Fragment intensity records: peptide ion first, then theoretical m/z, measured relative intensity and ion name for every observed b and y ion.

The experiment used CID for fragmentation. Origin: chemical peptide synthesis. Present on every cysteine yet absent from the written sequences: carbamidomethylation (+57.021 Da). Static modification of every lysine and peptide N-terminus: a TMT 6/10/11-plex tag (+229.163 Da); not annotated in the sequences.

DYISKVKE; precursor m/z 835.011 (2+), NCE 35
345.197 24 b1
481.326 2 y4²⁺
505.318 17 y2
508.260 15 b2
524.842 5 y5²⁺
533.321 4 b5²⁺
581.384 3 y6²⁺
582.855 4 b6²⁺
604.387 13 y3
621.345 11 b3
662.916 100 y7²⁺
708.377 7 b4
761.484 86 b7²⁺
961.645 8 y4
1048.677 28 y5
1065.635 14 b5
1161.761 10 y6
1164.703 14 b6
1324.824 16 y7

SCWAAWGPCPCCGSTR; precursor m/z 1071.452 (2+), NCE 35
317.202 3 b1
477.233 10 b2
576.223 1 y10²⁺
580.251 3 y5
663.312 23 b3
734.349 48 b4
740.281 2 y6
805.386 74 b5
833.340 2 y14²⁺
837.334 23 y7
913.355 3 y15²⁺
991.466 43 b6
997.365 8 y8
1048.487 38 b7
1094.418 33 y9
1145.540 3 b8
1151.439 100 y10
1305.571 12 b9
1337.518 42 y11
1408.556 29 y12
1479.593 21 y13
1562.654 2 b11
1665.672 6 y14
1722.685 1 b12
1779.706 2 b13
1825.703 3 y15
1967.786 3 b15

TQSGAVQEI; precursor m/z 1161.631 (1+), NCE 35
331.218 1 b1
459.276 10 b2
546.308 12 b3
603.330 21 b4
674.367 64 b5
773.435 85 b6
831.421 2 y8
901.494 67 b7
1030.537 100 b8

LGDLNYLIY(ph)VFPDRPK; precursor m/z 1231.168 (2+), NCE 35
376.276 9 y1
400.276 4 b2
473.328 24 y2
515.303 89 b3
628.387 21 b4
629.430 97 y3
742.430 39 b5
744.457 7 y4
778.926 2 y10²⁺
841.509 100 y5
860.457 3 y11²⁺
905.493 52 b6
974.021 21 y13²⁺
988.578 78 y6
995.008 14 b14²⁺
1018.577 67 b7
1031.534 6 y14²⁺
1043.534 8 b15²⁺
1060.045 13 y15²⁺
1087.646 40 y7
1131.661 87 b8
1330.676 47 y8
1374.691 29 b9
1443.760 28 y9
1473.759 43 b10
1556.844 25 y10
1620.828 57 b11
1717.880 3 b12
1719.907 17 y11
1832.907 52 b13
1833.950 43 y12
1947.034 47 y13
1989.008 7 b14

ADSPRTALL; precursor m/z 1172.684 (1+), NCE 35
416.234 4 b2
503.266 2 b3
573.372 3 y5
670.425 10 y6
756.420 5 b5
757.457 100 y7
857.468 1 b6
872.484 3 y8
928.505 2 b7
1041.589 15 b8

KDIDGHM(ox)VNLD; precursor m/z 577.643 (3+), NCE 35
247.129 12 y2
351.731 44 b2²⁺
361.172 6 y3
465.787 44 b4²⁺
494.297 12 b5²⁺
562.827 75 b6²⁺
636.345 69 b7²⁺
685.879 100 b8²⁺
742.900 50 b9²⁺
744.334 12 y6
801.356 6 y7

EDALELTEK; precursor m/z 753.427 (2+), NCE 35
359.213 18 b1
360.229 2 y4²⁺
376.276 38 y1
474.240 100 b2
505.318 18 y2
545.277 30 b3
606.366 40 y3
658.361 33 b4
719.450 51 y4
787.404 54 b5
848.493 33 y5
900.488 28 b6
961.577 21 y6
1001.535 11 b7
1032.614 71 y7
1130.578 20 b8
1147.641 18 y8

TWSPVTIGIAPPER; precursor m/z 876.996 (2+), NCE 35
331.218 29 b1
477.274 29 y9²⁺
498.267 43 y4
517.297 29 b2
569.304 29 y5
604.329 43 b3
618.851 14 y12²⁺
711.891 43 y13²⁺
739.410 43 y7
800.450 29 b5
852.494 29 y8
901.498 29 b6
953.541 29 y9
1014.582 29 b7
1071.604 29 b8
1149.663 100 y11
1184.688 43 b9
1236.695 57 y12
1255.725 57 b10
1422.774 100 y13

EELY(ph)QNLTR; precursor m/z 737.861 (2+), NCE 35
276.167 23 y2
316.180 20 y5²⁺
359.213 73 b1
389.251 25 y3
488.255 81 b2
503.294 18 y4
601.339 55 b3
631.352 19 y5
844.369 47 b4
874.382 44 y6
972.428 32 b5
987.466 100 y7
1086.471 45 b6
1116.509 15 y8
1199.555 42 b7
1300.602 36 b8